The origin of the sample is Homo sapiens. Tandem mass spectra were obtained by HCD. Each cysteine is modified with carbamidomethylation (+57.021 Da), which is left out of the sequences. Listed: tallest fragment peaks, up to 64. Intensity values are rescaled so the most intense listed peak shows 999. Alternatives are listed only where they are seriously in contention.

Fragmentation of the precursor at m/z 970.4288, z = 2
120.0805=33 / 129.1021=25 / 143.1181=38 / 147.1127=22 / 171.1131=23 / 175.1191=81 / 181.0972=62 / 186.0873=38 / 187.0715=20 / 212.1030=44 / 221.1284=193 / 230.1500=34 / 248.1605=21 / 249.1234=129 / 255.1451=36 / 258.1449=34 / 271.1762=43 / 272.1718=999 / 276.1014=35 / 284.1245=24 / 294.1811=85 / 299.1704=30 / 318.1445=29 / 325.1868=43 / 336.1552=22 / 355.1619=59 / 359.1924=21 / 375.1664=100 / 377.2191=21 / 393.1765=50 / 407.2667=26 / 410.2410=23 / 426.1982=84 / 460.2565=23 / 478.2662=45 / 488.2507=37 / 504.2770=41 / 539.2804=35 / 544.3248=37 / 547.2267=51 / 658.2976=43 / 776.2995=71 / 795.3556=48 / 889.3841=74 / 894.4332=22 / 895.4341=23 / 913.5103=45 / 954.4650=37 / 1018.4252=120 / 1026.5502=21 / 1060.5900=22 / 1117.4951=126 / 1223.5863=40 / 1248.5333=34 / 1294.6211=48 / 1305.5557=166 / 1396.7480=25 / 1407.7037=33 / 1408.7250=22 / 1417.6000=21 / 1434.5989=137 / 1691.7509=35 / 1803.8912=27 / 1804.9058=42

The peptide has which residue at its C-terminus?
Arginine (R)

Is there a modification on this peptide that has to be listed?
No, there is none to report.

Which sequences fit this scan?
TFSGIEGMVELNDCDPR
Assignment confidence: very high
Other candidates: -

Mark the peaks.
y1 = 175.12 | y2 = 272.17 | y4 = 547.23 | y6 = 776.30 | y7 = 889.38 | y8 = 1018.43 | y9 = 1117.50 | y10 = 1248.53 | y11 = 1305.56 | y12 = 1434.60 | y15 = 1691.75 | b2 = 249.12 | b3 = 336.16 | b4 = 393.18 | y2-NH3 = 255.15 | b3-H2O = 318.14 | b4-H2O = 375.17 | b5-H2O = 488.25 | a2 = 221.13 | internal-GI-CO = 143.12 | internal-GI = 171.11 | internal-EG = 187.07 | internal-SGI = 258.14 | Imm-F = 120.08

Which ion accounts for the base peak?
m/z 272.1718 is assigned as y2, that is, the last 2 residues (PR), charge 1+.

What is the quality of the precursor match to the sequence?
Theoretical m/z = 970.4299, thus error = -1.1 ppm.